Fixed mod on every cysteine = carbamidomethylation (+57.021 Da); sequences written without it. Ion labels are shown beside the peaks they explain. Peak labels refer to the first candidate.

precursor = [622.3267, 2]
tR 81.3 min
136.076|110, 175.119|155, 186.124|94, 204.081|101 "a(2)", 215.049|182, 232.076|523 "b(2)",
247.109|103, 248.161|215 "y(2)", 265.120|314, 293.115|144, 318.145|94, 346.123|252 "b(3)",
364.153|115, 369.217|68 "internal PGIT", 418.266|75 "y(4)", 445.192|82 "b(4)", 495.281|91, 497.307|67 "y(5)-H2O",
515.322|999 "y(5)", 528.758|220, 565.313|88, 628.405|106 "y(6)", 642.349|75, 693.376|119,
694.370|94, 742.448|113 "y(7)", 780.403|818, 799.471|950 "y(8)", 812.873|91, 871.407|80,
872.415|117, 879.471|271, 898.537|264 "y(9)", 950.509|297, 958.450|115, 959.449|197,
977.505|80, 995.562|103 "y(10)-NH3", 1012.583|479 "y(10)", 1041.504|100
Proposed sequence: ACNVGNLPGITK (0.99)
Calculated mass: 1242.6391 Da; Mass error: -0.2 ppm; Explained intensity: 51%; Cleavages seen: 8 of 11; Protein match: Guanine nucleotide-binding protein-like 3 homolog (nst-1, Q21086); Protein positions: 284-295; Organism: Caenorhabditis elegans; Neutral mass: 1242.639 Da; Residues whose order the peaks leave open: A1-C2, G9-I10, T11-K12

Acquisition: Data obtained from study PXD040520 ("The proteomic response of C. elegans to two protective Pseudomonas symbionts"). The origin of the sample is Caenorhabditis elegans. The study asks how two protective Pseudomonas isolates from the natural C. elegans microbiota change the host proteome. Wild-type worms were raised on peptone-free medium plates with lawns of P. lurida MYb11, P. fluorescens MYb115 or the control E. coli OP50, and were harvested as young adults, with four biological replicates per diet. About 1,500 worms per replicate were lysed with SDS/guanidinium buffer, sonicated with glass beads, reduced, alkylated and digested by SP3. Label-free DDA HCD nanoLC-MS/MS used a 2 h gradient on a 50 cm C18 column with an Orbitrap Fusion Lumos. Sample details: material: whole body; genotype: wild type; treatment: Pseudomonas lurida MYb11; time: 12 h post L4 (young adult); medium: peptone-free medium plates. Proteolysis: trypsin. The measurements used Orbitrap Fusion Lumos as the mass spectrometer and HCD for fragmentation.